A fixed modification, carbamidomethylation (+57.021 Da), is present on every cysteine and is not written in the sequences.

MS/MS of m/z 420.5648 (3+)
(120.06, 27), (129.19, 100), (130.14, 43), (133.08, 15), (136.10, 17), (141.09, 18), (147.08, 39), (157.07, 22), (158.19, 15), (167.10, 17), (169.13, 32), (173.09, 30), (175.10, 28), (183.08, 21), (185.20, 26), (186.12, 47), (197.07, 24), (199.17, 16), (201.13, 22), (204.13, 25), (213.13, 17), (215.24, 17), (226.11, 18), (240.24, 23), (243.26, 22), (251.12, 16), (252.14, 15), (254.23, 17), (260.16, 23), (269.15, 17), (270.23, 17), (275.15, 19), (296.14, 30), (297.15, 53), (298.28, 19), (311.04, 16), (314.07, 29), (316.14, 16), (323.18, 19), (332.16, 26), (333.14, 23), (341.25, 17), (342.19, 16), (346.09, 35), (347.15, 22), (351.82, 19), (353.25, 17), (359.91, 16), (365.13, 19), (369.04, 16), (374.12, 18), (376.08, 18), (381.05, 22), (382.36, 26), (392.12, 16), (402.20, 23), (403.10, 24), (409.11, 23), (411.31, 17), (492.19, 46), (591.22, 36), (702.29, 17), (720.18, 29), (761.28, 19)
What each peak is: {"147.08": "y1 +K", "275.15": "y2 +K", "332.16": "y3 +G", "492.19": "y4 +C", "591.22": "y5 +V", "296.14": "y5++", "186.12": "b2 +QG", "314.07": "b3 +Q", "409.11": "b4-H2O"}
Top candidate: QGQILEVCGKK
Assignment confidence: 98%
Modified residues: only the fixed ones; Measured neutral mass: 1258.673 Da; Stretches of unproven order: Q1-G2, I4-E6

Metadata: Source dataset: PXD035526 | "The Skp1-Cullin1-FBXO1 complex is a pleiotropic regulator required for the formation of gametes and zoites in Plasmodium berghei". The sample analysed here came from Plasmodium berghei anka. Recorded for this sample: strain: ANKA; extract: anti-HA co-immunoprecipitation. MS2 resolution: low (0.5 m/z tolerance).